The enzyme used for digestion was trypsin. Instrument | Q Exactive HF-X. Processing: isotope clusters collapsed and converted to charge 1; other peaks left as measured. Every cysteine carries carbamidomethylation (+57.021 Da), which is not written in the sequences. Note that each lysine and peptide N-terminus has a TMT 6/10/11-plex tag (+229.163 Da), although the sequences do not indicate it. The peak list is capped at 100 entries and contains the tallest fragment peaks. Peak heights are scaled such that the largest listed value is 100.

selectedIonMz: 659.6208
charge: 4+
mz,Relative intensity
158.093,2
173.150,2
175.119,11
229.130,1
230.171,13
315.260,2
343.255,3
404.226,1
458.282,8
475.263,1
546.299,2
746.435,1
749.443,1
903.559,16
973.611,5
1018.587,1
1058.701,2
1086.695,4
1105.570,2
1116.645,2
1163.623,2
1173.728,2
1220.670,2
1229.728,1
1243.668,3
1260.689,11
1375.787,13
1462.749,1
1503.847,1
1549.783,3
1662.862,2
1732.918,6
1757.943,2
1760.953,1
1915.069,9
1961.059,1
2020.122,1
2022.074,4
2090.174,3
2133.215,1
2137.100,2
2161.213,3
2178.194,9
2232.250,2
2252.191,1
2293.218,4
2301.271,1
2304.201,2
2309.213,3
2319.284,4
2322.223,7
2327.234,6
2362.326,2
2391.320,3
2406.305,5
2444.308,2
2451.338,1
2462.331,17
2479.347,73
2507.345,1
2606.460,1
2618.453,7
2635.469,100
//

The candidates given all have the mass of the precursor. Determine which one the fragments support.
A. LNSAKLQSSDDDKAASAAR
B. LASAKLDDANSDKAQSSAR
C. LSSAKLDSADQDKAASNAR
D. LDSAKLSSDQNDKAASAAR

It is D, LDSAKLSSDQNDKAASAAR. b and y ions matched to peaks: 14 for A, 4 for B, 6 for C and 25 for D.

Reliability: 0.99
Assigned peaks: prec = 2635.469; y7 = 903.559; b9 = 1375.787; whole tag = 230.171; y1 = 175.119; y10 = 1260.689; y17 = 2178.194; b2 = 458.282; b12 = 1732.918; b5 = 973.611; b16 = 2319.284; b6 = 1086.695; y18 = 2293.218; b13 = 2090.174; b14 = 2161.213; y10-NH3 = 1243.668; y13 = 1549.783; b1 = 343.255; b7 = 1173.728; b15 = 2232.250; y14 = 1662.862; y1-NH3 = 158.093; a6 = 1058.701; y6 = 546.299; a1 = 315.260; a14 = 2133.215; y5 = 475.263; y12 = 1462.749; y2-NH3 = 229.130; y8 = 1018.587; b10 = 1503.847; b16-H2O = 2301.271; y15 = 2020.122; y4 = 404.226